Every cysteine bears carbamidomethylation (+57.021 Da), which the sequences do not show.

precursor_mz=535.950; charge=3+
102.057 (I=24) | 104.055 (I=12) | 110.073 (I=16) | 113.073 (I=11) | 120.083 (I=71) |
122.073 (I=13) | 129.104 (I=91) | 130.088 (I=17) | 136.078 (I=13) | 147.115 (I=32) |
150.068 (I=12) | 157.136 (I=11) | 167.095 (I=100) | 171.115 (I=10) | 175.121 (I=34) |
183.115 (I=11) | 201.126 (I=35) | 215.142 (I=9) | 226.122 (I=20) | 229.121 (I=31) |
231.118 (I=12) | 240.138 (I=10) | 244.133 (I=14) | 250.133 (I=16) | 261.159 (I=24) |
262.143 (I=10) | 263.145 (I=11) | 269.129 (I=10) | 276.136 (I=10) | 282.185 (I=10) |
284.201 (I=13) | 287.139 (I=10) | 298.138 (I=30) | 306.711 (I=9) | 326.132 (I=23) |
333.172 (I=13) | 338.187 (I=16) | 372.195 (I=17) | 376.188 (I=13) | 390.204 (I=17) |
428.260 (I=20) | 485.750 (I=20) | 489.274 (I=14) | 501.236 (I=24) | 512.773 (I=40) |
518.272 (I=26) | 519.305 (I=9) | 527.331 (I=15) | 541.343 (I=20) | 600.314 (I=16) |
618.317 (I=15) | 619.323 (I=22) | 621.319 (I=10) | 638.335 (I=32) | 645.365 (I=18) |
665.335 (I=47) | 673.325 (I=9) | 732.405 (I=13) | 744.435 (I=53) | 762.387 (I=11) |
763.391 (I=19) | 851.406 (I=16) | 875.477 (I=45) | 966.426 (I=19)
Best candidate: IDKAIVDGEFQENK
Confidence in the match: high, 99%
Other contenders: none in contention
PTMs: none
Elemental formula: C70H112N18O25
Bond coverage: 9 of 13
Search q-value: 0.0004
Source protein: 2,3-bisphosphoglycerate-independent phosphoglycerate mutase (gpmI, A0A2R7ZYQ7)
Location: 82-95
Organism: Carnobacterium divergens
Observed mass: 1604.828 Da
Ion assignments:
102.057 (I=24) (Imm-E) | 104.055 (I=12) (n/a) | 110.073 (I=16) (n/a) | 113.073 (I=11) (n/a) | 120.083 (I=71) (Imm-F) |
122.073 (I=13) (n/a) | 129.104 (I=91) (y1-H2O) | 130.088 (I=17) (y1-NH3) | 136.078 (I=13) (n/a) | 147.115 (I=32) (y1) |
150.068 (I=12) (n/a) | 157.136 (I=11) (n/a) | 167.095 (I=100) (n/a) | 171.115 (I=10) (n/a) | 175.121 (I=34) (n/a) |
183.115 (I=11) (n/a) | 201.126 (I=35) (a2) | 215.142 (I=9) (n/a) | 226.122 (I=20) (n/a) | 229.121 (I=31) (b2) |
231.118 (I=12) (n/a) | 240.138 (I=10) (n/a) | 244.133 (I=14) (y2-NH3) | 250.133 (I=16) (n/a) | 261.159 (I=24) (y2) |
262.143 (I=10) (n/a) | 263.145 (I=11) (n/a) | 269.129 (I=10) (n/a) | 276.136 (I=10) (n/a) | 282.185 (I=10) (n/a) |
284.201 (I=13) (int(AIV)) | 287.139 (I=10) (n/a) | 298.138 (I=30) (n/a) | 306.711 (I=9) (n/a) | 326.132 (I=23) (n/a) |
333.172 (I=13) (y5(2+)) | 338.187 (I=16) (n/a) | 372.195 (I=17) (y3-H2O) | 376.188 (I=13) (n/a) | 390.204 (I=17) (y3) |
428.260 (I=20) (b4) | 485.750 (I=20) (n/a) | 489.274 (I=14) (n/a) | 501.236 (I=24) (y4-NH3) | 512.773 (I=40) (n/a) |
518.272 (I=26) (n/a) | 519.305 (I=9) (n/a) | 527.331 (I=15) (n/a) | 541.343 (I=20) (b5) | 600.314 (I=16) (b11-NH3(2+)) |
618.317 (I=15) (n/a) | 619.323 (I=22) (n/a) | 621.319 (I=10) (n/a) | 638.335 (I=32) (n/a) | 645.365 (I=18) (n/a) |
665.335 (I=47) (y5) | 673.325 (I=9) (n/a) | 732.405 (I=13) (n/a) | 744.435 (I=53) (n/a) | 762.387 (I=11) (n/a) |
763.391 (I=19) (n/a) | 851.406 (I=16) (y7) | 875.477 (I=45) (n/a) | 966.426 (I=19) (y8)

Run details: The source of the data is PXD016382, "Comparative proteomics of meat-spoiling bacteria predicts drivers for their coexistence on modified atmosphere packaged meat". Conditions of this sample: material: bacterial cells; medium: meat simulation medium; time: exponential growth phase. Enzymatic digestion was performed using trypsin. The fragmentation method was HCD, and the measurements were made on Q Exactive HF-X.